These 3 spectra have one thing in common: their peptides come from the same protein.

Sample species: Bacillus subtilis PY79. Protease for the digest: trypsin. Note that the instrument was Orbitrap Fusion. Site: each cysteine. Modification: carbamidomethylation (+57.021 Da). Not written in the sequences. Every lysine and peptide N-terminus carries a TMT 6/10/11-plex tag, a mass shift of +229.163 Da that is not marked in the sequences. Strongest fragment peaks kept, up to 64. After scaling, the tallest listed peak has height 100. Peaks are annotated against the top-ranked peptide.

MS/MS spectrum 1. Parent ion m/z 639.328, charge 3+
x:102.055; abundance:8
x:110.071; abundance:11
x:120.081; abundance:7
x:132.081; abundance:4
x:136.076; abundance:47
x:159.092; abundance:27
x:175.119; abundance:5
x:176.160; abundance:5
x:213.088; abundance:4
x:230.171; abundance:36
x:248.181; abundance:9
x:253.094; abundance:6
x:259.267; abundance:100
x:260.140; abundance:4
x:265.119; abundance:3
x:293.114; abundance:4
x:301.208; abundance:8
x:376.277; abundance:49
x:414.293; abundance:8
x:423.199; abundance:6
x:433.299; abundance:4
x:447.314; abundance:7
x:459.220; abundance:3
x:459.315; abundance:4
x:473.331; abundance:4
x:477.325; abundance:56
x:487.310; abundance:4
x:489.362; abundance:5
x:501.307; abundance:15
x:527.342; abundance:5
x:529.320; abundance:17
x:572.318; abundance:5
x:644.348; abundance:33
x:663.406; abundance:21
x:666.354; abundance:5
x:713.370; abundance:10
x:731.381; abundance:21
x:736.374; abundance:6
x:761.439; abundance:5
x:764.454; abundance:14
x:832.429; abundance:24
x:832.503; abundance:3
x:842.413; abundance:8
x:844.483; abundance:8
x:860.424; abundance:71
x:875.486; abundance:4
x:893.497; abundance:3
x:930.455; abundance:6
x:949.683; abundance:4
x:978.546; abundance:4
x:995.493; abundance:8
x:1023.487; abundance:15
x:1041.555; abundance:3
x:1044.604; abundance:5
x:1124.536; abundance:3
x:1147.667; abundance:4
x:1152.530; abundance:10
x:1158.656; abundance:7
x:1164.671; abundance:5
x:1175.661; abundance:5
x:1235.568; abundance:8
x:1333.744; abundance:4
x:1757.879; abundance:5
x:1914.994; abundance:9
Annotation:
| m/z | ion |
|---|---|
| 860.424 | b6 |
| 477.325 | y2 |
| 376.277 | y1 |
| 136.076 | Y immonium |
| 230.171 | whole tag |
| 644.348 | b4 |
| 159.092 | W immonium |
| 832.429 | a6 |
| 663.406 | y3 |
| 731.381 | b5 |
| 529.320 | b3 |
| 1023.487 | b7 |
| 764.454 | y4 |
| 1152.530 | b8 |
| 713.370 | b5-H2O |
| 1235.568 | b9-H2O |
| 301.208 | b1 |
| 995.493 | a7 |
| 842.413 | b6-H2O |
| 414.293 | b2 |
| 102.055 | E immonium |
| 875.486 | y5-H2O |
| 459.315 | y2-H2O |
| 293.114 | EY internal |
| 893.497 | y5 |
| 265.119 | EY-CO internal |
| 1124.536 | a8 |
Peptide call: ALDDSEYETWTK - 99%

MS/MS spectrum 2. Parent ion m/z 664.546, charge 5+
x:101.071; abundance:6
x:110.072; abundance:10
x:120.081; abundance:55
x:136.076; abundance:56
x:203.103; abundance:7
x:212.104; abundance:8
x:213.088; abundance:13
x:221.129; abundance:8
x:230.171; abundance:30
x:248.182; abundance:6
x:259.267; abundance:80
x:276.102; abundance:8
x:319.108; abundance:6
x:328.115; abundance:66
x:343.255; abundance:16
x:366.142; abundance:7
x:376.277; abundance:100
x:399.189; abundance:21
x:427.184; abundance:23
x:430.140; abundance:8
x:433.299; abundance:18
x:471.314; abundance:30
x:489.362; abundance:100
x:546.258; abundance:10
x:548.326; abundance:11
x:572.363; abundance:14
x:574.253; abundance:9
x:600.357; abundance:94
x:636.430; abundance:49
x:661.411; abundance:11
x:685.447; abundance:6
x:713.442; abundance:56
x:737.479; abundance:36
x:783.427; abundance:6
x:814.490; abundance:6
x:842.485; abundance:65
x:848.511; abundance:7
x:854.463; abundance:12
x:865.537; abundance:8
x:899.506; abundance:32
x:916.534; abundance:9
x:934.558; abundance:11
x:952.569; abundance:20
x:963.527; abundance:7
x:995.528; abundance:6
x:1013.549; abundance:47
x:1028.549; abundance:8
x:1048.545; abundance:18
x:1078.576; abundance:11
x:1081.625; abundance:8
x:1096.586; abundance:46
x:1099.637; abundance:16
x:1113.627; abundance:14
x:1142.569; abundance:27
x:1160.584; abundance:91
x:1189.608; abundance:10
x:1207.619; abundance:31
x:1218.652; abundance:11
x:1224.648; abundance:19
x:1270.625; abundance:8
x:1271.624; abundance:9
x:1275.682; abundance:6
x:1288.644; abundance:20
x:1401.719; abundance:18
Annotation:
| m/z | ion |
|---|---|
| 376.277 | y1 |
| 489.362 | y2 |
| 600.357 | b3 |
| 1160.584 | b8 |
| 328.115 | PDD internal |
| 842.485 | b5 |
| 136.076 | Y immonium |
| 713.442 | b4 |
| 120.081 | F immonium |
| 636.430 | y3 |
| 1013.549 | b7 |
| 1096.586 | b8-CH4SO |
| 737.479 | y4 |
| 899.506 | b6 |
| 230.171 | whole tag |
| 471.314 | b2 |
| 1142.569 | b8-H2O |
| 427.184 | PDDV internal |
| 952.569 | y6 |
| 1288.644 | b9 |
| 1224.648 | b9-CH4SO |
| 1401.719 | b10 |
| 1099.637 | y7 |
| 343.255 | b1 |
| 572.363 | a3 |
| 213.088 | PD internal |
| 934.558 | y6-H2O |
| 1271.624 | b9-NH3 |
| 574.253 | PDDVF internal |
| 1081.625 | y7-H2O |
| 276.102 | M[+15.9949]Q internal |
| 1270.625 | b9-H2O |
| 865.537 | y5 |
| 848.511 | y5-NH3 |
| 101.071 | Q immonium |
| 814.490 | a5 |
| 685.447 | a4 |
| 319.108 | GNM[+15.9949] internal |
Peptide call: LQELEGNM[+15.9949]QIAASYPDDVFSQTFLK - 99%

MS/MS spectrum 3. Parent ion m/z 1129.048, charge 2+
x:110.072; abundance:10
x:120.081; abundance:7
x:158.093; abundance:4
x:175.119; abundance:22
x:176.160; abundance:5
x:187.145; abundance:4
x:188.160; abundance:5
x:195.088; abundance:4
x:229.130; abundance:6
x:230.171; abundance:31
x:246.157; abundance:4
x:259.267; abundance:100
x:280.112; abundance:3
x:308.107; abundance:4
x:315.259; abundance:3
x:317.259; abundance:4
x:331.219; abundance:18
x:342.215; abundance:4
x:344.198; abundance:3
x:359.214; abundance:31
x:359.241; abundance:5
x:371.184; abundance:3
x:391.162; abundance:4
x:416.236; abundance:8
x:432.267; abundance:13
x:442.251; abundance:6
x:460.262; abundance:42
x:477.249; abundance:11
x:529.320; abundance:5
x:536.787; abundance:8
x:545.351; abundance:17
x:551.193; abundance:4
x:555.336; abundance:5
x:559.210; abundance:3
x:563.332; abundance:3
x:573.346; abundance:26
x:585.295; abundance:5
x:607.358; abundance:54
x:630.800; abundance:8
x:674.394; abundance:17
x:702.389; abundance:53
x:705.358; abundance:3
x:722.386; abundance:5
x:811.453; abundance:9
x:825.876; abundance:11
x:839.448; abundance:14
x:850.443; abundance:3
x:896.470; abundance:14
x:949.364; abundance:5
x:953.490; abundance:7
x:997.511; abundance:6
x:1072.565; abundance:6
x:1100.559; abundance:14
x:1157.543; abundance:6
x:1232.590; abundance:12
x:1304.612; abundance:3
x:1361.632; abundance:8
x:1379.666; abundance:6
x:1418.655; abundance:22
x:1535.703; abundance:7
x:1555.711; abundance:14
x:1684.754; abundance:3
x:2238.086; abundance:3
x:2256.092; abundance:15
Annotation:
| m/z | ion |
|---|---|
| 607.358 | y5 |
| 702.389 | b4 |
| 460.262 | b2 |
| 230.171 | whole tag |
| 359.214 | b1 |
| 573.346 | b3 |
| 175.119 | y1 |
| 1418.655 | y12 |
| 331.219 | a1 |
| 545.351 | a3 |
| 674.394 | a4 |
| 1555.711 | y13 |
| 1100.559 | b8 |
| 896.470 | b6 |
| 839.448 | b5 |
| 432.267 | a2 |
| 825.876 | b12²⁺ |
| 110.072 | H immonium |
| 811.453 | a5 |
| 630.800 | b9²⁺ |
| 1361.632 | y11 |
| 953.490 | b7 |
| 120.081 | F immonium |
| 1157.543 | y9 |
| 997.511 | y8 |
| 1072.565 | a8 |
| 442.251 | b2-H2O |
| 229.130 | y2-NH3 |
| 555.336 | b3-H2O |
| 722.386 | y6 |
| 359.241 | y3 |
| 158.093 | y1-NH3 |
| 246.157 | y2 |
| 342.215 | y3-NH3 |
| 308.107 | FC internal |
| 195.088 | HG internal |
| 391.162 | FQD internal |
| 551.193 | CFQD internal |
| 850.443 | y7 |
| 280.112 | FC-CO internal |
| 1304.612 | y10 |
| 1684.754 | y14 |
| 705.358 | y6-NH3 |
Peptide call: ETLEHGGFCFQDFTLAR - 99%

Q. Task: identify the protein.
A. Spore coat protein S (cotS, P46914).

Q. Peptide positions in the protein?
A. LQELEGNMQIAASYPDDVFSQTFLK (154-178), ALDDSEYETWTK (193-204), ETLEHGGFCFQDFTLAR (205-221).

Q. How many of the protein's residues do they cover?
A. 54 of 351 amino acid residues (15%).